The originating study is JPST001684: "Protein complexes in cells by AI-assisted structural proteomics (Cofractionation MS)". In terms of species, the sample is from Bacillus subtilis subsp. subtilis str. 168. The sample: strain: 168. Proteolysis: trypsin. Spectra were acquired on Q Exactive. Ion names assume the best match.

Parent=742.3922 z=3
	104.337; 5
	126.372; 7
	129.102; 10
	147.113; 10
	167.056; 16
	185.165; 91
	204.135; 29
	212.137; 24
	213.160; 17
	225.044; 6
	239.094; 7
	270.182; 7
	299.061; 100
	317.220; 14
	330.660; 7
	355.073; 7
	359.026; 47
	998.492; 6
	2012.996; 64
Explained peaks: 147.113 y1+ +K | 204.135 y2+ +G | 317.220 y3+ +I | 2012.996 y18+ | 213.160 b2+ +VI | 270.182 b3+ +G | 129.102 y1-H2O+ | 998.492 y18-NH3++ | 185.165 a2+
Peptide: VIGTAAGFRPFEYLEEQIGK
Confidence: 90%
Molecular formula: C103H157N25O30 | Monoisotopic mass: 2224.1528 Da | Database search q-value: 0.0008 | Source protein: Putative phosphatase YhcW (yhcW, P54607) | Observed mass: 2224.155 Da | Order not fixed by the main ion series: V1-I2, T4-Q17